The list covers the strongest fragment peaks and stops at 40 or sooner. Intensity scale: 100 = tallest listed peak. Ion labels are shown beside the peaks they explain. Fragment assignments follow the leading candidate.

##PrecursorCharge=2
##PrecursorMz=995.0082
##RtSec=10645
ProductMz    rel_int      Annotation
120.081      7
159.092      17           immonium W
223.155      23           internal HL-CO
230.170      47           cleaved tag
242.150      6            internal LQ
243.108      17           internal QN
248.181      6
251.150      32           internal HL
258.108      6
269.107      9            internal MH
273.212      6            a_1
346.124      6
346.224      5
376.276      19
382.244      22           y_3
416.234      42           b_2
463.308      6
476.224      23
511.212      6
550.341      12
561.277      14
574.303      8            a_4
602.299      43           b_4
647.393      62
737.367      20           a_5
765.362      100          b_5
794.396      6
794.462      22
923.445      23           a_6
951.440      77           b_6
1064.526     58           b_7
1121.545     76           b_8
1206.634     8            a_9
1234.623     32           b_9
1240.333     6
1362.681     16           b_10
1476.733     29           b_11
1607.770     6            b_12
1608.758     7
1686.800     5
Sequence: [TMT6plex]-ADGEYWLGLQNMHLL - firm
Chemical formula: C88[13C]4H138N21[15N]O25S; Calculated monoisotopic mass: 1988.0029 Da; Precursor error: -0.5 ppm; Precursor neutral mass: 1988.002 Da; Residues the ladder does not order: A1-D2, G3-E4, H13-L15

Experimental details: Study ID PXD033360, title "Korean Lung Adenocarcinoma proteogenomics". Source organism: Homo sapiens. Sample conditions: material: lung tissue; clinical group: never-smoker lung adenocarcinoma without EGFR or ALK alteration; extract: tryptic peptides, high-pH reversed-phase fraction, global proteome; fraction: 22. Digestion of the proteins employed trypsin. MS instrument: Q Exactive | fragmentation: HCD.